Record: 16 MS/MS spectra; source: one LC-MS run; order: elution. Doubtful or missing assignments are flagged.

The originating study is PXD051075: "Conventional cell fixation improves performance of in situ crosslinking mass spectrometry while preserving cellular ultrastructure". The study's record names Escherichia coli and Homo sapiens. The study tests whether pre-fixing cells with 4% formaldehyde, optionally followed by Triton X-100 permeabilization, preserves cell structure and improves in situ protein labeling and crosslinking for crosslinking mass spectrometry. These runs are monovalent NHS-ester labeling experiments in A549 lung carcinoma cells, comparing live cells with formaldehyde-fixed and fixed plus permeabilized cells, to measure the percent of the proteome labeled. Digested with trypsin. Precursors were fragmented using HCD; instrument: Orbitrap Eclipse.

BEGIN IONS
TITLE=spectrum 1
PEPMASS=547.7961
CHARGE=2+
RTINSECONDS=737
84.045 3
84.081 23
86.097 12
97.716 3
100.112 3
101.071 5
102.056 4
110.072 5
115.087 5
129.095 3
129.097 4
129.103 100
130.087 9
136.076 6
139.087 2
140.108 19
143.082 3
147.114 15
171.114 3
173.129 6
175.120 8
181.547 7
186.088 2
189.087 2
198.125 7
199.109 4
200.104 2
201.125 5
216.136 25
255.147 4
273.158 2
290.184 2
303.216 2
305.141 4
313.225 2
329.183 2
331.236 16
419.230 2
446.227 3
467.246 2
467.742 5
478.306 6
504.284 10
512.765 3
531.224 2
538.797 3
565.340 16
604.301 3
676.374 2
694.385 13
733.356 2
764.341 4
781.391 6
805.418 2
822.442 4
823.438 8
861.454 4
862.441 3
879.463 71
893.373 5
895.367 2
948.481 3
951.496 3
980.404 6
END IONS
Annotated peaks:
147.11: y1 +K
331.24: y2 +K[+56.0262]
478.31: y3 +F
565.34: y4 +S
694.39: y5 +E
822.44: y6 +Q
879.46: y7 +G
504.28: y8^2 +K
216.14: b2 +SK
273.16: b3 +G
948.48: b8
129.10: y1-H2O
130.09: y1-NH3
313.23: y2-H2O
676.37: y5-H2O
805.42: y6-NH3
861.45: y7-H2O
862.44: y7-NH3
198.13: b2-H2O
199.11: b2-NH3
255.15: b3-H2O
538.80: precursor-H2O^2
186.09: int GQ
419.23: int SFK[+56.0262]
84.05: imm E-H2O
84.08: imm K-NH3
101.07: imm Q
102.06: imm E
Top candidate: SKGQESFK[+56.0262]K
Estimated confidence: 0.90
Could also be: none found
Monoisotopic mass: 1093.5768 Da
Precursor mass error: +0.8 ppm
Cleavages seen: 8 of 8
Observed mass: 1093.578 Da

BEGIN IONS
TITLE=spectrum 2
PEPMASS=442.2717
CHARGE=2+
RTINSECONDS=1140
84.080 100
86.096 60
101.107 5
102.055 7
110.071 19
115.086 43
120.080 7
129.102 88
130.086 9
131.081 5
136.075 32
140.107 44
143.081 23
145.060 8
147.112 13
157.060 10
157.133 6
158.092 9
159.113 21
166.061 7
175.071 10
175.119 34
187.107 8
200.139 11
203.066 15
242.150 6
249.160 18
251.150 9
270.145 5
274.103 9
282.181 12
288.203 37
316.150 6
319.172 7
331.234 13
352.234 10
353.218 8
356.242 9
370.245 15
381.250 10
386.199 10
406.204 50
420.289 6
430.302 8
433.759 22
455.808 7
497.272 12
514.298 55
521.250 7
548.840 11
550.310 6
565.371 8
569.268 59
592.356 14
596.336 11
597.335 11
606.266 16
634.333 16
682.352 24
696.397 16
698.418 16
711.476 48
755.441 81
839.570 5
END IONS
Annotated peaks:
175.12: y1 +R
288.20: y2 +L
514.30: y4 +PE
698.42: y5 +K[+56.0262]
755.44: y6 +G
370.25: b3 +KGK[+56.0262]
596.34: b5 +PE
158.09: y1-NH3
497.27: y4-NH3
352.23: b3-H2O
353.22: b3-NH3
101.11: a1
433.76: precursor-NH3^2
84.08: imm K-NH3
86.10: imm L/I
102.06: imm E
Top candidate: KGK[+56.0262]PELR
Estimated confidence: 0.90
Could also be: none found
Monoisotopic mass: 882.5287 Da
Precursor mass error: +0.2 ppm
Cleavages seen: 5 of 6
Observed mass: 882.529 Da

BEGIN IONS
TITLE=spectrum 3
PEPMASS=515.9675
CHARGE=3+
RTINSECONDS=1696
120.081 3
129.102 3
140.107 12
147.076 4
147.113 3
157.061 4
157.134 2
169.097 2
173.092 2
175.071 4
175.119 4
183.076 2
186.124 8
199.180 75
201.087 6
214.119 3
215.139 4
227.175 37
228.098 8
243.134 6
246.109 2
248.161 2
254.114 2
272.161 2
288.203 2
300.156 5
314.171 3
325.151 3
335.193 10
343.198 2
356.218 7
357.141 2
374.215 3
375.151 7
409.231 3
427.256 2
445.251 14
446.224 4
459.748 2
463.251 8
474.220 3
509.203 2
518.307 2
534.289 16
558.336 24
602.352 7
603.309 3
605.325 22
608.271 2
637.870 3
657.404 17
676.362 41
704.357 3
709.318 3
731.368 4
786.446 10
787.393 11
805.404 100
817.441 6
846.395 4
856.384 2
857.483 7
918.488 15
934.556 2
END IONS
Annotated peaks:
175.12: y1 +R
409.23: y3 +PH
934.56: y8
518.31: y9^2 +T
602.35: y11^2 +PA
637.87: y12^2 +A
272.16: b2 +K[+56.0262]S
343.20: b3 +A
157.13: a1
Top candidate: K[+56.0262]SAPATGGVK[+56.0262]KPHR
Estimated confidence: 0.25
Could also be: K[+56.0262]SAPATGGVKK[+56.0262]PHR (0.10)
Observed mass: 1544.881 Da

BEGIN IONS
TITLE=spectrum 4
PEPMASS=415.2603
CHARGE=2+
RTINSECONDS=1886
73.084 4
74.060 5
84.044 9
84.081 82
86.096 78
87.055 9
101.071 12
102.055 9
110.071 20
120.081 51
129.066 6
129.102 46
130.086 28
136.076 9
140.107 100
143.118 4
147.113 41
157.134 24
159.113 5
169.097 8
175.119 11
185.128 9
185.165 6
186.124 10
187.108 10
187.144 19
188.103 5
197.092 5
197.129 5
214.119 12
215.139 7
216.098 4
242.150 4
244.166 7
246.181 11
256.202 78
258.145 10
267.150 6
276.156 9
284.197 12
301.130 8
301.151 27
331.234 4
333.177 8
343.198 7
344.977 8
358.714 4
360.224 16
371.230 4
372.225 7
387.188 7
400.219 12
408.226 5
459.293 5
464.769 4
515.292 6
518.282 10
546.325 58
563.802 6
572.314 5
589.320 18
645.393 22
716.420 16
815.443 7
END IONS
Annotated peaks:
147.11: y1 +K
246.18: y2 +V
360.22: y3 +N
459.29: y4 +V
546.33: y5 +S
645.39: y6 +V
284.20: b2 +K[+56.0262]V
371.23: b3 +S
129.10: y1-H2O
130.09: y1-NH3
343.20: y3-NH3
157.13: a1
256.20: a2
301.15: int SVN
400.22: int VSVN
84.08: imm K-NH3
87.06: imm N
Top candidate: K[+56.0262]VSVNVK
Estimated confidence: 0.80
Could also be: [+56.0262]-KVSVNVK (0.10)
Observed mass: 828.506 Da

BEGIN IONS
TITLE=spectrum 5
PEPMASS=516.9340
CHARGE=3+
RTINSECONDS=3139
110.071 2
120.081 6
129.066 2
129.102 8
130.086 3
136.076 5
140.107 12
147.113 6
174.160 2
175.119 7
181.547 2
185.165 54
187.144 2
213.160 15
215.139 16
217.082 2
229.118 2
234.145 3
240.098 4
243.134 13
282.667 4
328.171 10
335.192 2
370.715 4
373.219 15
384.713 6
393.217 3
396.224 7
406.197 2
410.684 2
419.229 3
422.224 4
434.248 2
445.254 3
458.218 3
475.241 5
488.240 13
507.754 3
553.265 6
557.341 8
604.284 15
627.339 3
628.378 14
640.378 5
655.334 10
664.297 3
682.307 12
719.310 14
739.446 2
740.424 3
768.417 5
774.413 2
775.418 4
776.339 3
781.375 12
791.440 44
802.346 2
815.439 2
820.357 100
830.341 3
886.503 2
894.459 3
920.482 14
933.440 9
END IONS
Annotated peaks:
147.11: y1 +K
234.15: y2 +S
335.19: y3 +T
422.22: y4 +S
553.27: y5 +M
682.31: y6 +E
781.38: y7 +V
894.46: y8 +I
655.33: b5
328.17: b5^2
768.42: b6 +I
384.71: b6^2
434.25: b7^2 +V
129.10: y1-H2O
130.09: y1-NH3
664.30: y6-H2O
627.34: a5
740.42: a6
Top candidate: GRPC[+57.0215]K[+56.0262]IVEMSTSK
Estimated confidence: 0.90
Could also be: none found
Monoisotopic mass: 1547.7800 Da
Precursor mass error: +0.1 ppm
Cleavages seen: 8 of 12
Observed mass: 1547.780 Da

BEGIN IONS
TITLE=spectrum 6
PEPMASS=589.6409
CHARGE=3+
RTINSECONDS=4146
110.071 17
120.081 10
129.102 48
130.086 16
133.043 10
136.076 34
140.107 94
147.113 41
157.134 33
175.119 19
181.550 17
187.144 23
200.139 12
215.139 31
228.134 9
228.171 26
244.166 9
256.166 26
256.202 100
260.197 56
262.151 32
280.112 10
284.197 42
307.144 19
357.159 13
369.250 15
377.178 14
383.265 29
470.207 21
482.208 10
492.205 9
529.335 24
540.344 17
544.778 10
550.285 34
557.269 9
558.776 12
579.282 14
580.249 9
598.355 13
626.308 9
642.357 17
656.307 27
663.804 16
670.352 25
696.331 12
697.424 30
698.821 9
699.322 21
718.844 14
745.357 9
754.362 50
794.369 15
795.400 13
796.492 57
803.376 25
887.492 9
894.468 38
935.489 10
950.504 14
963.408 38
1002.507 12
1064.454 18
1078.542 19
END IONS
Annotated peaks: none
Top candidate: no confident match
Observed mass: 1765.901 Da

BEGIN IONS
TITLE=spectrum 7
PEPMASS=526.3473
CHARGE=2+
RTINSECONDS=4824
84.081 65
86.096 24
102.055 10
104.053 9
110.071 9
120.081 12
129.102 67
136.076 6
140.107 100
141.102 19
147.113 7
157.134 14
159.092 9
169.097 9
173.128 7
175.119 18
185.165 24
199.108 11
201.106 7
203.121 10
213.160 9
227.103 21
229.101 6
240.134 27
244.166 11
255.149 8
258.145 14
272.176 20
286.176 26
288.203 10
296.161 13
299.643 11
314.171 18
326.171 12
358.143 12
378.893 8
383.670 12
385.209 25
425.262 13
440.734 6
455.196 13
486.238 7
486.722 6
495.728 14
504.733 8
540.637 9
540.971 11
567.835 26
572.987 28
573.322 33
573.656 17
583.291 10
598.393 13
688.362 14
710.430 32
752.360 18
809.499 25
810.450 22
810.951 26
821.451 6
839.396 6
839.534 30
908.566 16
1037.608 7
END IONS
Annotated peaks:
147.11: y1 +K
244.17: y2 +P
598.39: y5 +GK[+56.0262]L
839.53: y7 +GK[+56.0262]
213.16: b2 +VL
129.10: y1-H2O
185.17: a2
84.08: imm K-NH3
86.10: imm L/I
Top candidate: VLGK[+56.0262]GK[+56.0262]LPK
Estimated confidence: 0.40
Could also be: none found
Observed mass: 1050.680 Da

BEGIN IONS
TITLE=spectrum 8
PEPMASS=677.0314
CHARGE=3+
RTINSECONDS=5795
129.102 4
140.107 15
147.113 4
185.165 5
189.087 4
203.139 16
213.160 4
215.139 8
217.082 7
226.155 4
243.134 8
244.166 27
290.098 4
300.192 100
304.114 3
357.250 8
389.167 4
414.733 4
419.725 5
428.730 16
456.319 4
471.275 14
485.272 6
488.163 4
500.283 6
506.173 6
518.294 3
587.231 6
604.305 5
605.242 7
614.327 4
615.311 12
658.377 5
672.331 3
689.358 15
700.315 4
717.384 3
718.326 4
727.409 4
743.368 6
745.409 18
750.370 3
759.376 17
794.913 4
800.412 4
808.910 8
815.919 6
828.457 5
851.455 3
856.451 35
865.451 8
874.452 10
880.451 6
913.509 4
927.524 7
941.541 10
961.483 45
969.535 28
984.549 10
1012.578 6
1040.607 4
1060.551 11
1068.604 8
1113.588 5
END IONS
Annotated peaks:
147.11: y1 +K
244.17: y2 +P
357.25: y3 +L
456.32: y4 +V
658.38: y6 +SD
745.41: y7 +S
874.45: y8 +E
961.48: y9 +S
1060.55: y10 +V
243.13: b2 +IE
500.28: b4 +TR
615.31: b5 +D
672.33: b6 +G
856.45: b7 +K[+56.0262]
428.73: b7^2
969.54: b8 +L
485.27: b8^2
1068.60: b9 +V
129.10: y1-H2O
226.16: y2-H2O
419.73: b7-H2O^2
215.14: a2
828.46: a7
941.54: a8
1040.61: a9
185.17: int LV-CO
189.09: int SE-CO
213.16: int LV
217.08: int SE
290.10: int SSD
300.19: int LVS
304.11: int SES
389.17: int SSDV
Top candidate: IETRDGK[+56.0262]LVSESSDVLPK
Estimated confidence: 0.90
Could also be: none found
Monoisotopic mass: 2028.0739 Da
Precursor mass error: -0.8 ppm
Cleavages seen: 14 of 17
Observed mass: 2028.072 Da

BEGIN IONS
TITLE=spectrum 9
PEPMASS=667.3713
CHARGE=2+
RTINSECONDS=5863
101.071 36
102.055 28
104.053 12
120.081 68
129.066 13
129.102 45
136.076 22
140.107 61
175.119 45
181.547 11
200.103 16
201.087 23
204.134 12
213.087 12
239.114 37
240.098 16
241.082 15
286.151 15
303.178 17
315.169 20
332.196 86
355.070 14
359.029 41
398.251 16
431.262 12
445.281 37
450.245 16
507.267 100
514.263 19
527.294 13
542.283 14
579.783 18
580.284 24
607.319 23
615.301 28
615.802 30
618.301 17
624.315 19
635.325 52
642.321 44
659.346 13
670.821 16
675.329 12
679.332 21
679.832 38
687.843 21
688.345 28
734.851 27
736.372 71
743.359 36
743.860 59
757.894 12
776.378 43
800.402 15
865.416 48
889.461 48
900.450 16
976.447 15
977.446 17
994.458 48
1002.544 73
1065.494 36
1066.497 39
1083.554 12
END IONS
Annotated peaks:
204.13: y2 +GK
431.26: y4 +VQ
675.33: y6 +ED
776.38: y7 +T
889.46: y8 +I
332.20: b2 +FK[+56.0262]
445.28: b3 +L
1002.54: b8
129.10: y1-H2O
315.17: b2-NH3
101.07: imm Q
102.06: imm E
120.08: imm F
Top candidate: FK[+56.0262]LITEDVQGK
Estimated confidence: 0.90
Could also be: none found
Monoisotopic mass: 1332.7289 Da
Precursor mass error: -0.7 ppm
Cleavages seen: 7 of 10
Observed mass: 1332.728 Da

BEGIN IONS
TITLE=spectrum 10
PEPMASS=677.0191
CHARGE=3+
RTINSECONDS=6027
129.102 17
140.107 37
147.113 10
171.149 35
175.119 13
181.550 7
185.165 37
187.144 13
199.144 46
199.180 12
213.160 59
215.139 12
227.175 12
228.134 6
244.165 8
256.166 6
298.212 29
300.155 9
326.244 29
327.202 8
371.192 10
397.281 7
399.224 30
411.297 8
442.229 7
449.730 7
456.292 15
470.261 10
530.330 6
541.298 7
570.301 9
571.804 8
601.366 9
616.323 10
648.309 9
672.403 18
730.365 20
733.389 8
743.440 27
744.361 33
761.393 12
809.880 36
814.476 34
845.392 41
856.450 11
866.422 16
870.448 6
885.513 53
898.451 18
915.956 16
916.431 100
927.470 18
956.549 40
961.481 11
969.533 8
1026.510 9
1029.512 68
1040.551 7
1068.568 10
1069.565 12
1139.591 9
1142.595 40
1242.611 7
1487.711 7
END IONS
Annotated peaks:
147.11: y1 +K
733.39: y5
870.45: y6 +H
927.47: y7 +G
1040.55: y8 +L
1242.61: y10 +SD
1487.71: y13 +GST
744.36: y13^2
809.88: y14^2 +M
866.42: y15^2 +L
915.96: y16^2 +V
199.14: b2 +VV
298.21: b3 +V
411.30: b4 +L
129.10: y1-H2O
856.45: b9-H2O
171.15: a2
Top candidate: VVVLMGSTSDLGHC[+57.0215]EK[+56.0262]IK
Estimated confidence: 0.90
Could also be: none found
Monoisotopic mass: 2028.0384 Da
Precursor mass error: -1.4 ppm
Cleavages seen: 10 of 17
Observed mass: 2028.035 Da

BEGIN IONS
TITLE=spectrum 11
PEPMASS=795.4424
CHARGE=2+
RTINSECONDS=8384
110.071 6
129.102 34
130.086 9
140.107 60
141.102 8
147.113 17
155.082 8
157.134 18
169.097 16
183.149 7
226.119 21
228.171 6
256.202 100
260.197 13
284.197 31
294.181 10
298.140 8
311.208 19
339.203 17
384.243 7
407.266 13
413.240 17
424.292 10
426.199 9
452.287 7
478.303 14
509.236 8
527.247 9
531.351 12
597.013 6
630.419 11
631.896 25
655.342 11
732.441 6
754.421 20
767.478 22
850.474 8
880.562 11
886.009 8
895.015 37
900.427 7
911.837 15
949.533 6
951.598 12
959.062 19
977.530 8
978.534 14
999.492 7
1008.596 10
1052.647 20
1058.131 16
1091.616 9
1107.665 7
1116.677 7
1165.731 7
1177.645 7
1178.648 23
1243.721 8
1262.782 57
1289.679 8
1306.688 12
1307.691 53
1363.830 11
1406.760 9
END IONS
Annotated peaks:
147.11: y1 +K
260.20: y2 +L
407.27: y3 +F
478.30: y4 +A
977.53: y8
1177.65: y10 +SL
1306.69: y11 +E
284.20: b2 +K[+56.0262]V
413.24: b3 +E
999.49: b8
129.10: y1-H2O
130.09: y1-NH3
157.13: a1
256.20: a2
Top candidate: K[+56.0262]VESLQEEIAFLK
Estimated confidence: 0.90
Could also be: none found
Monoisotopic mass: 1588.8712 Da
Precursor mass error: -0.6 ppm
Cleavages seen: 8 of 12
Observed mass: 1588.870 Da

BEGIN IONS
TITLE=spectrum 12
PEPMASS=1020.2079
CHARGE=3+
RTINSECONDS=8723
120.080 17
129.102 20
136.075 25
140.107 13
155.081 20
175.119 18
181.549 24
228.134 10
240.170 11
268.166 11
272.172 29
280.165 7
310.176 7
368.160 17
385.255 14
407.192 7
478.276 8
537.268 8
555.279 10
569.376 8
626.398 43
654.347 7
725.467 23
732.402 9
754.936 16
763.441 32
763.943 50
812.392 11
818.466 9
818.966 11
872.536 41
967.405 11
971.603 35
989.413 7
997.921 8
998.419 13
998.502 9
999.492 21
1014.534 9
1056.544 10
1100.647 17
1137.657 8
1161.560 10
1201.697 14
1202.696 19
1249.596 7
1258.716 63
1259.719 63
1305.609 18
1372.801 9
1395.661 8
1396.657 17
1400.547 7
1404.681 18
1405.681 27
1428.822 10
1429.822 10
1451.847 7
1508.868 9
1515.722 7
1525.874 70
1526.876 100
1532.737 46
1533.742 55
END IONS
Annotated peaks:
175.12: y1 +R
272.17: y2 +P
385.26: y3 +I
569.38: y4 +K[+56.0262]
626.40: y5 +G
725.47: y6 +V
872.54: y7 +F
971.60: y8 +V
1100.65: y9 +E
1201.70: y10 +T
1258.72: y11 +G
1428.82: y13 +GI
1525.87: y14 +P
763.44: y14^2
812.39: b8
998.50: b10 +SV
1161.56: b11 +Y
1305.61: b13 +SG
1404.68: b14 +V
1532.74: b15 +Q
818.47: y15-H2O^2
1515.72: b15-NH3
155.08: int GP
228.13: int VQ
268.17: int PGI
407.19: int PPPD
555.28: int PGIGTE
120.08: imm F
136.08: imm Y
763.94: y14^2 iso1
818.97: y15-H2O^2 iso1
1202.70: y10 iso1
1259.72: y11 iso1
1405.68: b14 iso1
1429.82: y13 iso1
1526.88: y14 iso1
1533.74: b15 iso1
Top candidate: KYGGPPPDSVYSGVQPGIGTEVFVGK[+56.0262]IPR picked at isotope +1
Estimated confidence: 0.90
Could also be: none found
Monoisotopic mass: 3056.5971 Da
Cleavages seen: 18 of 28
Observed mass: 3057.602 Da (M+1 peak)

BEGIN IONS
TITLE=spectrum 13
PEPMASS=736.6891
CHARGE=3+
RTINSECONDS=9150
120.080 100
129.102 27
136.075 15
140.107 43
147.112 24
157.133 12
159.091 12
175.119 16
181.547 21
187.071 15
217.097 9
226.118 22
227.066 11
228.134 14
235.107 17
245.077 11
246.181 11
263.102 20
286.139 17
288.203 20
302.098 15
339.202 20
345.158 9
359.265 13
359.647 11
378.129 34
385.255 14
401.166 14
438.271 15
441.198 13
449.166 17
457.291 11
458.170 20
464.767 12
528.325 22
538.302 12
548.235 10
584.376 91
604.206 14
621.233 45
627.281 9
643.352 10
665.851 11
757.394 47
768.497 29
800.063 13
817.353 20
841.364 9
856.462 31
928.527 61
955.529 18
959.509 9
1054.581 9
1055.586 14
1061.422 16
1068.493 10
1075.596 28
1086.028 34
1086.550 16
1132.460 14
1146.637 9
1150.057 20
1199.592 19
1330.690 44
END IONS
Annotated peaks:
147.11: y1 +K
246.18: y2 +V
359.27: y3 +L
584.38: y5 +PQ
768.50: y6 +K[+56.0262]
928.53: y7 +C[+57.0215]
464.77: y7^2
1075.60: y8 +F
538.30: y8^2
1146.64: y9 +A
458.17: b4
621.23: b5 +Y
817.35: b7 +PV
1061.42: b9 +ED
1132.46: b10 +A
129.10: y1-H2O
604.21: b5-NH3
339.20: int PQL
438.27: int PQLV
441.20: int PVED
120.08: imm F
136.08: imm Y
Top candidate: NPMDYPVEDAFC[+57.0215]K[+56.0262]PQLVK picked at isotope +1
Estimated confidence: 0.90
Could also be: none found
Monoisotopic mass: 2206.0439 Da
Cleavages seen: 11 of 17
Observed mass: 2207.045 Da (M+1 peak)

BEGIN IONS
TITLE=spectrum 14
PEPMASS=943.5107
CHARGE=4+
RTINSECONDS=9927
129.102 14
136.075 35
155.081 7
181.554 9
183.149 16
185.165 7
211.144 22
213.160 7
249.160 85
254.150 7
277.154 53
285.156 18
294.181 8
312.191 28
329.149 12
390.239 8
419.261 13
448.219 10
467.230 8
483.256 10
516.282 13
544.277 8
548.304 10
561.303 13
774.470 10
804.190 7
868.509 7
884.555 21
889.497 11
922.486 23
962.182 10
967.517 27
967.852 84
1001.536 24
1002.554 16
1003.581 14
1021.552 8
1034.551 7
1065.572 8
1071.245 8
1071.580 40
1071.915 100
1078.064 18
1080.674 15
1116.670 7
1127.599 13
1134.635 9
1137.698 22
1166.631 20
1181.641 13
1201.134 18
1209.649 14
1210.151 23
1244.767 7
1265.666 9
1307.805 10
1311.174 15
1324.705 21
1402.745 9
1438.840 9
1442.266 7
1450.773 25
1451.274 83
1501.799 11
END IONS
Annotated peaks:
884.56: y9
1080.67: y11 +PV
1137.70: y12 +G
1307.81: y14 +GI
1438.84: y15 +M
868.51: y18^2 +PSI
1034.55: y21^2 +GC[+57.0215]D
1078.06: y22^2 +S
1127.60: y23^2 +V
1201.13: y24^2 +F
1311.17: y26^2 +GY
129.10: y1-H2O
136.08: imm Y
Top candidate: HNFTPLARIVGYFVSGC[+57.0215]DPSIMGIGPVPAISGALKK picked at isotope +1
Estimated confidence: 0.80
Could also be: HN[+0.9840]FTPLARIVGYFVSGC[+57.0215]DPSIMGIGPVPAISGALKK (0.10)
Observed mass: 3770.014 Da (M+1 peak)

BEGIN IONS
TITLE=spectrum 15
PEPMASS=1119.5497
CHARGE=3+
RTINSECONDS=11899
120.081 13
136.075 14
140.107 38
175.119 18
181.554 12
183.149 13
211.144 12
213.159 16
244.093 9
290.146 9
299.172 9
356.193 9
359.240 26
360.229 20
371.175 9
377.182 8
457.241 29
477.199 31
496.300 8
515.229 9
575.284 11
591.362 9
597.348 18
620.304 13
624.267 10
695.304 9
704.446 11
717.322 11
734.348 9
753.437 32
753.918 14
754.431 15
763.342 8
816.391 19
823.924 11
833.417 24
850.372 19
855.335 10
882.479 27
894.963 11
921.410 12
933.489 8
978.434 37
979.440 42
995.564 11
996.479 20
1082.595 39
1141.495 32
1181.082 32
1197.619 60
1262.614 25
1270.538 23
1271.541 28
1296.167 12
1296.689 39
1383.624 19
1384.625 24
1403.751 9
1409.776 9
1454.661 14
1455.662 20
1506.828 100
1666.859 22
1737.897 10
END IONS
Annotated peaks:
175.12: y1 +R
359.24: y3 +AL
496.30: y4 +H
597.35: y5 +T
753.44: y7 +GV
882.48: y8 +E
995.56: y9 +I
1082.60: y10 +S
1197.62: y11 +D
1296.69: y12 +V
1409.78: y13 +I
1506.83: y14 +P
753.92: y14^2
1666.86: y15 +C[+57.0215]
1737.90: y16 +A
1181.08: y21^2
1262.61: y22^2 +Y
457.24: b4
620.30: b5 +Y
734.35: b6 +N
833.42: b7 +V
996.48: b8 +Y
717.32: b6-NH3
816.39: b7-NH3
1454.66: b12-H2O
183.15: int PI-CO
211.14: int PI
213.16: int IV
299.17: int NK[+56.0262]
356.19: int GNK[+56.0262]
371.18: int C[+57.0215]PI
377.18: int YNV
477.20: int PTYD
624.27: int PTYDF
695.30: int PTYDFA
120.08: imm F
136.08: imm Y
1455.66: b12-H2O iso1
Top candidate: TGNK[+56.0262]YNVYPTYDFAC[+57.0215]PIVDSIEGVTHALR
Estimated confidence: 0.85
Could also be: none found
Monoisotopic mass: 3355.6183 Da
Precursor mass error: +2.7 ppm
Cleavages seen: 19 of 28
Observed mass: 3355.627 Da

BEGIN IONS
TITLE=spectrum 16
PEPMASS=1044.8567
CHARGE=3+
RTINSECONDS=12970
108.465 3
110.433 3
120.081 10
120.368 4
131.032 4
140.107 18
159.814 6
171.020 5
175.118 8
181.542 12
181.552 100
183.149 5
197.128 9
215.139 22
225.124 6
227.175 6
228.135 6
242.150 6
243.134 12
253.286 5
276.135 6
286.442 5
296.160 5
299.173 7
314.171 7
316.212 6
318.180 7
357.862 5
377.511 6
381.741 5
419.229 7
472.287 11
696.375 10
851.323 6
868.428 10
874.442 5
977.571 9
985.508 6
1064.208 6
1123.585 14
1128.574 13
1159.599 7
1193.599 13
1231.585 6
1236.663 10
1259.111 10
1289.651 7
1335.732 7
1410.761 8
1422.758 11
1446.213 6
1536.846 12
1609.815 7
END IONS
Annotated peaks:
175.12: y1 +R
472.29: y4 +PVT
696.38: y6 +HS
868.43: y8 +GD
1123.59: y10 +AK[+56.0262]
1236.66: y11 +L
1335.73: y12 +V
1422.76: y13 +S
1128.57: y20^2
243.13: b2 +EI
314.17: b3 +A
228.14: y4-NH3^2
225.12: b2-H2O
296.16: b3-H2O
215.14: a2
Top candidate: EIASTLMESEMMEILSVLAK[+56.0262]GDHSPVTR picked at isotope +2
Estimated confidence: 0.40
Could also be: none found
Observed mass: 3131.548 Da (M+2 peak)